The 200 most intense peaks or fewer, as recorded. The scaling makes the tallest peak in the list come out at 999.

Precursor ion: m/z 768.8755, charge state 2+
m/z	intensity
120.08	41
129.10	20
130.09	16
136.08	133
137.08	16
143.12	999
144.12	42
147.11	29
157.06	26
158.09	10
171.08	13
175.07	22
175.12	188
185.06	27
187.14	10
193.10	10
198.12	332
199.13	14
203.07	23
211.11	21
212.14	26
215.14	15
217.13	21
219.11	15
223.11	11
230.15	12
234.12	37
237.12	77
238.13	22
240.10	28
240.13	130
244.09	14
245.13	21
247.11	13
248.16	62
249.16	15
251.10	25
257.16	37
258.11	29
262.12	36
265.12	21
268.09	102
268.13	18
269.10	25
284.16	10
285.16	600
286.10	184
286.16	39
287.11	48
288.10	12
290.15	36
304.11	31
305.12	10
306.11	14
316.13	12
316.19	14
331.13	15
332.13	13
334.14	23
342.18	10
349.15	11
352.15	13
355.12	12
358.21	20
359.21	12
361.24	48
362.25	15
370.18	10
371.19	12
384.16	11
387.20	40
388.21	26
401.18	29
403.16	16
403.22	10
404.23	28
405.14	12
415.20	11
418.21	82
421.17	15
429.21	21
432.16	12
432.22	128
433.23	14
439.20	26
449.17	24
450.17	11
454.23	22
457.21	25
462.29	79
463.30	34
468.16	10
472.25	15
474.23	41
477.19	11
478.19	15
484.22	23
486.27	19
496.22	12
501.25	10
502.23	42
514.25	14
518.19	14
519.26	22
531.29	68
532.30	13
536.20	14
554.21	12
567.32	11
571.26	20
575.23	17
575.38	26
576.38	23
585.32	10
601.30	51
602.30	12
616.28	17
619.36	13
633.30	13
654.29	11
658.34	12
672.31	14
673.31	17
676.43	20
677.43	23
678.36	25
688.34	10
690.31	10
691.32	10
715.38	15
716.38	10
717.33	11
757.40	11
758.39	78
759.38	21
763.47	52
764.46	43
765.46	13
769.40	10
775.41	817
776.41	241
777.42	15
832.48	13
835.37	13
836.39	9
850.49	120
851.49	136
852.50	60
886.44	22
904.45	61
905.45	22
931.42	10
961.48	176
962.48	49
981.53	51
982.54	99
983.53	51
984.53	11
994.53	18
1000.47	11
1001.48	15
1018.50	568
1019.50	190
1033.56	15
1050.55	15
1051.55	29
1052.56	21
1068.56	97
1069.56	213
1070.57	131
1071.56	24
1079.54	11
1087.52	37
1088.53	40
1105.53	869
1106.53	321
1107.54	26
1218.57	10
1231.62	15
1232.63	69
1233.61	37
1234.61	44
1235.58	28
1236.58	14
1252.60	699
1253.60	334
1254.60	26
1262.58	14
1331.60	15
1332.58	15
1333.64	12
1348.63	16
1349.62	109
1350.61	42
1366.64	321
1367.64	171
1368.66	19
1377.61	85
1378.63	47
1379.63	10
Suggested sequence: [Carbamidomethyl]-INFSGGEPFLQDR - likely, 75%
Precursor neutral mass: 1535.736 Da
Interpreted peaks:
mz,ion
175.12,y1 +R
290.15,y2 +D
418.21,y3 +Q
531.29,y4 +L
678.36,y5 +F
775.41,y6 +P
904.45,y7 +E
961.48,y8 +G
1018.50,y9 +G
1105.53,y10 +S
1252.60,y11 +F
1366.64,y12 +N
285.16,b2 +[Carbamidomethyl]-IN
432.22,b3 +F
519.26,b4 +S
633.30,b6 +GG
158.09,y1-NH3
401.18,y3-NH3
757.40,y6-H2O
758.39,y6-NH3
886.44,y7-H2O
1087.52,y10-H2O
1235.58,y11-NH3
1348.63,y12-H2O
1349.62,y12-NH3
268.13,b2-NH3
415.20,b3-NH3
501.25,b4-H2O
502.23,b4-NH3
616.28,b6-NH3
143.12,a1
257.16,a2
404.23,a3
217.13,internal-PF-CO
234.12,internal-NF-CO
244.09,internal-QD
245.13,internal-PF
262.12,internal-NF
349.15,internal-NFS
358.21,internal-PFL
601.30,internal-PFLQD
120.08,immonium F
144.12,a1 isotope
286.16,b2 isotope
433.23,b3 isotope
532.30,y4 isotope
602.30,internal-PFLQD isotope
759.38,y6-NH3 isotope
776.41,y6 isotope
777.42,y6 2nd isotope
905.45,y7 isotope
962.48,y8 isotope
1019.50,y9 isotope
1088.53,y10-H2O isotope
1106.53,y10 isotope
1107.54,y10 2nd isotope
1236.58,y11-NH3 isotope
1253.60,y11 isotope
1254.60,y11 2nd isotope
1350.61,y12-NH3 isotope
1367.64,y12 isotope

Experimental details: This one is from Homo sapiens. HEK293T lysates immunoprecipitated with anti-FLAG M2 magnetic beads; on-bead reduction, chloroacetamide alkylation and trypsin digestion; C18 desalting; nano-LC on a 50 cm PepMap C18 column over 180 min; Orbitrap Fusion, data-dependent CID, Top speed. Experimental condition: strain: HEK293T; material: cells; genotype: 3x-FLAG-viperin overexpression; treatment: anti-FLAG pull-down; extract: anti-FLAG immunoprecipitation. For digestion, trypsin was used. Instrument: Orbitrap Fusion; fragmentation: HCD.